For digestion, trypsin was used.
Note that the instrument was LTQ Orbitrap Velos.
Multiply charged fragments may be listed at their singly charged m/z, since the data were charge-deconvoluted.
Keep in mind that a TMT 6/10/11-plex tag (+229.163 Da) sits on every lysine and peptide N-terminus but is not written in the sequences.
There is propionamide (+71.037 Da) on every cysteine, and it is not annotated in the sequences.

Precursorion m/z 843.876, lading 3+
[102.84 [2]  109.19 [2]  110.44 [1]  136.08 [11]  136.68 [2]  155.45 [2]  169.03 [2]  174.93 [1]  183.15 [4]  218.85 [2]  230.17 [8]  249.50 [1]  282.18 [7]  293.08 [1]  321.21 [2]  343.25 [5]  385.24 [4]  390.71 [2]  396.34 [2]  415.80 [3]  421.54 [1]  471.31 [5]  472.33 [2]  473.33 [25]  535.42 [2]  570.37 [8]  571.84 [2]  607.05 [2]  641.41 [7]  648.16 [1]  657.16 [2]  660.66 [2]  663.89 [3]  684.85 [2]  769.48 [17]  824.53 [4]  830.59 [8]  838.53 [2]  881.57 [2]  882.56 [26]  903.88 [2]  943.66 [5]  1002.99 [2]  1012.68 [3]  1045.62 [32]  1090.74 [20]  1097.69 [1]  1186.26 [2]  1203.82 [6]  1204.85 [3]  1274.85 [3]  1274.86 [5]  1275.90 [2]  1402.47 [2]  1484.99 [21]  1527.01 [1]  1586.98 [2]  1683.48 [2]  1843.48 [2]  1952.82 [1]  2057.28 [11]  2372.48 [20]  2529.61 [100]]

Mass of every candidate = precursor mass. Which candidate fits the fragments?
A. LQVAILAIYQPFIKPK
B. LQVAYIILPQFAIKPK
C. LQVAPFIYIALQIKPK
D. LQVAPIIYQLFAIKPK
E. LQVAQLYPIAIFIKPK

Select E (LQVAQLYPIAIFIKPK).

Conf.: very strong, 99%
Identified fragments:
136.08 imm(Y)
230.17 intact tag
282.18 int PIA
343.25 b1
415.80 y3²⁺
471.31 b2
472.33 y4²⁺
473.33 y2
570.37 b3
641.41 b4
769.48 b5
824.53 y10²⁺
830.59 y3
882.56 b6
943.66 y4
1045.62 b7
1090.74 y5
1203.82 y6
1274.86 y7
1484.99 y9
2057.28 b14
2529.61 parent